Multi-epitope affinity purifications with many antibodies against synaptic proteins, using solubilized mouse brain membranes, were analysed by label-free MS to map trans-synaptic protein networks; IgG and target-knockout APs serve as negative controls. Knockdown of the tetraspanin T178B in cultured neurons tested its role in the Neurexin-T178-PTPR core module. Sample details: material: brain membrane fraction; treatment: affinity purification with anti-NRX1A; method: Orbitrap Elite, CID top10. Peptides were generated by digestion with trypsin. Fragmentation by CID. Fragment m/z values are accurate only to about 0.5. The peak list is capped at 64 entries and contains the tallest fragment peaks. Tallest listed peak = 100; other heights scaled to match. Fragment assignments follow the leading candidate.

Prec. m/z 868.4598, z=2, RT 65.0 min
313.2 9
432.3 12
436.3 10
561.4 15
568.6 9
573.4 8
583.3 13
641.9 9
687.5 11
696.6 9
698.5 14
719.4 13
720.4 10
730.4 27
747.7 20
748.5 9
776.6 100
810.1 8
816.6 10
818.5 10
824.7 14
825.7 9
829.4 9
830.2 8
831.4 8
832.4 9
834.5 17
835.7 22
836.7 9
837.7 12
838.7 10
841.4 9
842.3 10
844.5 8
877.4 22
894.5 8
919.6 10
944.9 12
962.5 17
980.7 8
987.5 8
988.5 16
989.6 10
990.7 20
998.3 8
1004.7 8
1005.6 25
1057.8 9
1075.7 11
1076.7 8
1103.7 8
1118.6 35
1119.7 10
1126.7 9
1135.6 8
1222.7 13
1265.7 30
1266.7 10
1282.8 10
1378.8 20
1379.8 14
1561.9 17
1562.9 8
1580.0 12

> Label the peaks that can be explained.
{"a4 or y2-H2O": 313.2, "y3": 432.3, "b5-H2O": 436.3, "y4": 561.4, "y9(2+)": 568.6, "a6": 573.4, "b6-H2O": 583.3, "y10(2+)": 641.9, "b7-H2O": 696.6, "y11(2+)": 698.5, "y6-NH3": 730.4, "y13(2+)": 776.6, "y7-NH3": 877.4, "y7": 894.5, "y8-H2O": 1004.7, "y8-NH3": 1005.6, "y9-NH3": 1118.6, "y9-NH3+i": 1119.7, "y9": 1135.6, "y10-NH3": 1265.7, "y10-NH3+i": 1266.7, "y10": 1282.8, "y11-NH3": 1378.8, "y11-NH3+i": 1379.8, "b14": 1561.9, "b14+i": 1562.9}

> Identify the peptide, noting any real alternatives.
SPGVLFLQFGEETRR
Certainty: 99%
Also possible: nothing close

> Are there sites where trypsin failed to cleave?
1 skipped, after R14.